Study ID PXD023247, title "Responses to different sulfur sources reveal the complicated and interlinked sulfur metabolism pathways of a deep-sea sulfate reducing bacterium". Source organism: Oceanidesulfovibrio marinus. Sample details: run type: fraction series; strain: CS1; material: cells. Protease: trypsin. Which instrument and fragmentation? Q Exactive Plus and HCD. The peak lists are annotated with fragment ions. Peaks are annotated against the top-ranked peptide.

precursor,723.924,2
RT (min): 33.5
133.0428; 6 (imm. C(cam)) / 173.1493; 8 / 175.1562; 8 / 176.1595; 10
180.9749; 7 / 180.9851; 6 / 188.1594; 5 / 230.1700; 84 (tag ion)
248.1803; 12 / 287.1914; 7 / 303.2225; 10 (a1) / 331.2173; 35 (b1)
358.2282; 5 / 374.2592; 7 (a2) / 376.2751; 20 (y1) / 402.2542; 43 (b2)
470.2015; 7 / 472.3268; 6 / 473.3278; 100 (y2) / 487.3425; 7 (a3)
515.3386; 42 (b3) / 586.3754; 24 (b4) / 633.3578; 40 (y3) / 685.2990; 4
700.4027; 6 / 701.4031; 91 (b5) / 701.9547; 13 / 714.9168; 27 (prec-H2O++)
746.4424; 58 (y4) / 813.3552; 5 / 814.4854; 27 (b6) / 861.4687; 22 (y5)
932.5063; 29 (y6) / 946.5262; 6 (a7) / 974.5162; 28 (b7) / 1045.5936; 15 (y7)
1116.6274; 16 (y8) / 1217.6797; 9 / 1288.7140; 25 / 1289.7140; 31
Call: [TMT6plex]-TALADIC[Carbamidomethyl]PK[TMT6plex]
Reliability: 0.99
Other candidates: -
Modifications: a TMT 6/10/11-plex tag on the N-terminus, carbamidomethylation on C7 and a TMT 6/10/11-plex tag on K9 | Molecular formula: C58[13C]8H113N13[15N]2O18S | Precursor neutral mass: 1445.833 Da | Residues whose order the peaks leave open: none